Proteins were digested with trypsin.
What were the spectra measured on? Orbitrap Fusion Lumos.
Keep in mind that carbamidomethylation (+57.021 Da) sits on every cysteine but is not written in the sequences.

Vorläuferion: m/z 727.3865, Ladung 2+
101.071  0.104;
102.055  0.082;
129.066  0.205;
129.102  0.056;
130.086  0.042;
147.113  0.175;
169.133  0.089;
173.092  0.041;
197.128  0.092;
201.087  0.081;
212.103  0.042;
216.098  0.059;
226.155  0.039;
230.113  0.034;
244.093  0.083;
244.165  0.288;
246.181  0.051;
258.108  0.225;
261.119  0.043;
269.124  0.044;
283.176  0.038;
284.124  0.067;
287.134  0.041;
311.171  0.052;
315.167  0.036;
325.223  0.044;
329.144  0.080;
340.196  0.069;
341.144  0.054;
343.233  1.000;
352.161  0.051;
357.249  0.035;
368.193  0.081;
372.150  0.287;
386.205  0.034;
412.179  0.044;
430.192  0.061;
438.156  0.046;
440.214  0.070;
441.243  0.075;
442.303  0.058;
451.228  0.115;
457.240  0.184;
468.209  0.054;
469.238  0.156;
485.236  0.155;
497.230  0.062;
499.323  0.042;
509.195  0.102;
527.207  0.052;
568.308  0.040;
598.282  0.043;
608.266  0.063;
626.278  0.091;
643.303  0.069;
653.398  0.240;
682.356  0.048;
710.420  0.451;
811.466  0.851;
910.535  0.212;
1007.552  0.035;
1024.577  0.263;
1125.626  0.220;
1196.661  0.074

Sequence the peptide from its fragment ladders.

The neutral mass is 1452.758 Da for the 2+ precursor at m/z 727.3865.

y series (read from the C-terminus; start 19.018, water plus a proton):
y1 147.113: +128.095 = K
y2 246.181: +99.068 = V
y3 343.233: +97.052 = P
y4 442.303: +99.070 = V
y5 499.323: +57.020 = G
y7 653.398: +154.075 = a gap that could be G + P
y8 710.420: +57.022 = G
y9 811.466: +101.046 = T
y10 910.535: +99.069 = V
y11 1024.577: +114.042 = N
y12 1125.626: +101.049 = T
y13 1196.661: +71.035 = A
Remainder from the last y ion to MH+: 257.10 = a gap that could be A + W, or E + Q

Reading from the N-terminal end, the b series starts at a proton (1.007):
b 129.066: +128.059 = a gap that could be Q, or A + G
b 258.108: +129.042 = E
b 329.144: +71.036 = A
b 430.192: +101.048 = T
b 643.303: +213.111 = a gap that could be G + R, or N + V

Together the steps give <128.059>EATNVTG<154.075>GVPVK, with each open stretch written as its mass.

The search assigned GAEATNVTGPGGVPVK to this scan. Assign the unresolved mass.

128.059 = GA (calculated 128.059)
154.075 = PG (calculated 154.074)
The whole peptide comes to 1452.757 Da, against 1452.758 measured.

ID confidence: firm, 99%
Peak labels: 147.113 (y1); 246.181 (y2); 343.233 (y3); 442.303 (y4); 499.323 (y5); 653.398 (y7); 710.420 (y8); 811.466 (y9); 910.535 (y10); 1024.577 (y11); 1125.626 (y12); 1196.661 (y13); 129.066 (b2); 258.108 (b3); 329.144 (b4); 430.192 (b5); 643.303 (b7); 129.102 (y1-H2O); 130.086 (y1-NH3); 325.223 (y3-H2O); 1007.552 (y11-NH3); 412.179 (b5-H2O); 527.207 (b6-NH3); 626.278 (b7-NH3); 101.071 (a2); 230.113 (a3); 169.133 (internal VP-CO); 173.092 (internal AT); 197.128 (internal VP); 201.087 (internal AE); 212.103 (internal GPG); 216.098 (internal TN); 269.124 (internal GPGG); 287.134 (internal ATN); 311.171 (internal PGGV); 315.167 (internal TNV); 386.205 (internal ATNV); 102.055 (Imm-E)